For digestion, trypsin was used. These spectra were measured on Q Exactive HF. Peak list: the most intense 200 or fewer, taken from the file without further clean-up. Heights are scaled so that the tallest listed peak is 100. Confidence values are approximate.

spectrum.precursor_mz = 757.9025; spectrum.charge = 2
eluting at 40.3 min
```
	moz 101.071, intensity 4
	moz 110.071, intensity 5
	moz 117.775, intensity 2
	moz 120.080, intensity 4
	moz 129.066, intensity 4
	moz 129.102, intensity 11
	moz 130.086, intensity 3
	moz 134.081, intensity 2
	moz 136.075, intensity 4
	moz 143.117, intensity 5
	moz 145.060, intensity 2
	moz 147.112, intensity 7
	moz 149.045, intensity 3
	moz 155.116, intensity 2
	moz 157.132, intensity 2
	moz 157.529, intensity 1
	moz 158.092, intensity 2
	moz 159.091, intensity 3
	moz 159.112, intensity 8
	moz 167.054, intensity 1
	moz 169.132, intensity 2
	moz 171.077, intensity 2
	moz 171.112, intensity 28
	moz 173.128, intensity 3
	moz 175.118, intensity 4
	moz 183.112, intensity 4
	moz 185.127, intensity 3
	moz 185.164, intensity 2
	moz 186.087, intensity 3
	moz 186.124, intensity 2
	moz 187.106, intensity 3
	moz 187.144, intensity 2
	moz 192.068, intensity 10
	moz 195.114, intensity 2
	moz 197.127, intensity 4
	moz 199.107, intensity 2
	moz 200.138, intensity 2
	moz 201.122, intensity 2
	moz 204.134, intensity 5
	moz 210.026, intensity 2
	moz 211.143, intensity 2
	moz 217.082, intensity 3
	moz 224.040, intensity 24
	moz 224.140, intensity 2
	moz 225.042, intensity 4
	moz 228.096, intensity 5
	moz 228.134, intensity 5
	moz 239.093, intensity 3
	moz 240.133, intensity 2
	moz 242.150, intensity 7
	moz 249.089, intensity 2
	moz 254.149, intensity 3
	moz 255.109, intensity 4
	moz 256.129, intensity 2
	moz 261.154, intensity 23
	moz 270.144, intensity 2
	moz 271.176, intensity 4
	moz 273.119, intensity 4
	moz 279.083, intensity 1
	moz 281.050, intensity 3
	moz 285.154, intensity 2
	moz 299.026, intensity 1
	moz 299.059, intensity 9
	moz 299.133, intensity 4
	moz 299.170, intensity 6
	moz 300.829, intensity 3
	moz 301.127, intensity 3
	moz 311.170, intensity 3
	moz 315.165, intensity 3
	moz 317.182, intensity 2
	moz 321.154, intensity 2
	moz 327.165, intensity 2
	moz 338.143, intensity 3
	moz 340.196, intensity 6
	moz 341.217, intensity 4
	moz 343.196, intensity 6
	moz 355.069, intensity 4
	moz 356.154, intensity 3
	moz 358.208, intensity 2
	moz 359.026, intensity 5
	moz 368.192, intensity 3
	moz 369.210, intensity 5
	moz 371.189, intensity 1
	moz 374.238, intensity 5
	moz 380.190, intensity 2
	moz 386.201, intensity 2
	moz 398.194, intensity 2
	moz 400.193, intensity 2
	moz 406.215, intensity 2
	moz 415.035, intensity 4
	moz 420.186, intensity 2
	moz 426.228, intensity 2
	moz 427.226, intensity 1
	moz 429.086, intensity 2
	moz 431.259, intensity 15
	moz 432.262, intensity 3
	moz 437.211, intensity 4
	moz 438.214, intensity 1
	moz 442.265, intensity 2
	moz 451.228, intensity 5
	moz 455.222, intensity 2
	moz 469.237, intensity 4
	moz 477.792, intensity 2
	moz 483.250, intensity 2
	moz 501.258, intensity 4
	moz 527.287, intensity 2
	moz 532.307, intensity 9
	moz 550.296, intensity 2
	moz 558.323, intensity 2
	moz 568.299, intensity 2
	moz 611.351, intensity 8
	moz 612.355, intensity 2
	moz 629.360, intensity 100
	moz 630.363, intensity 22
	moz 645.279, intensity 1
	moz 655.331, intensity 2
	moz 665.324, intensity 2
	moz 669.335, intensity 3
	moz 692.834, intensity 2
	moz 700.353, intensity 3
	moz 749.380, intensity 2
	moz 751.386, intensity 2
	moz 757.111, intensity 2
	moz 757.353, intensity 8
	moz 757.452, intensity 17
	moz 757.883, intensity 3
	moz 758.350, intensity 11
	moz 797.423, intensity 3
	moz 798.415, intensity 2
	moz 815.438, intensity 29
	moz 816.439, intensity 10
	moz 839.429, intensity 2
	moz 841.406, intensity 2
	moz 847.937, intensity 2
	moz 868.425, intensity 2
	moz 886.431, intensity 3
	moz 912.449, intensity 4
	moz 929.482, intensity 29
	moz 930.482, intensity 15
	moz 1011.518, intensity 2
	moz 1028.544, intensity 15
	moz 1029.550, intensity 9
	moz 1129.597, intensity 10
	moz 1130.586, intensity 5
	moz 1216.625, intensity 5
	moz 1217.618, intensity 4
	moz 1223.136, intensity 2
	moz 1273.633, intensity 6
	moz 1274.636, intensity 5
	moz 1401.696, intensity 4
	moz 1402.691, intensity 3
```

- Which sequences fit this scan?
  IGAGSTVNWPTGLGGK
Probability correct: 99%

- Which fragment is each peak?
  101.071 (GA-28 internal), 129.066 (GA internal), 129.102 (y1-18), 130.086 (y1-17), 143.117 (a2), 145.060 (GS internal), 147.112 (y1), 159.091 (imm(W)), 171.112 (b2), 173.128 (TV-28 internal), 183.112 (TV-18 internal), 186.087 (GAG internal), 186.124 (y2-18), 187.106 (y2-17), 199.107 (PT internal), 201.122 (TV internal), 204.134 (y2), 224.140 (b3-18), 228.134 (GLG internal), 242.150 (b3), 256.129 (PTG internal), 261.154 (y3), 271.176 (a4), 273.119 (GAGS internal), 285.154 (GLGG internal), 299.170 (b4), 301.127 (NW internal), 315.165 (TVN internal), 358.208 (a5), 368.192 (b5-18), 369.210 (PTGL internal), 374.238 (y4), 386.201 (b5), 400.193 (VNW internal), 431.259 (y5), 432.262 (y5 M+1), 469.237 (b6-18), 483.250 (PTGLGG internal), 532.307 (y6), 611.351 (y7-18), 612.355 (y7-18 M+1), 629.360 (y7), 630.363 (y7 M+1), 700.353 (b8), 749.380 (p-17^2+), 797.423 (y8-18), 798.415 (y8-17), 815.438 (y8), 816.439 (y8 M+1), 868.425 (b9-18), 886.431 (b9), 912.449 (y9-17), 929.482 (y9), 930.482 (y9 M+1), 1011.518 (y10-17), 1028.544 (y10), 1029.550 (y10 M+1), 1129.597 (y11), 1216.625 (y12), 1401.696 (y15), 1402.691 (y15 M+1)

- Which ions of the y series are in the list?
  y1, y2, y3, y4, y5, y6, y7, y8, y9, y10, y11, y12 and y15.

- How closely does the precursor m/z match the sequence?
  From the calculated m/z, 757.9017, an error of +1.0 ppm follows.

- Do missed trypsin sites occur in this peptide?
  None were missed.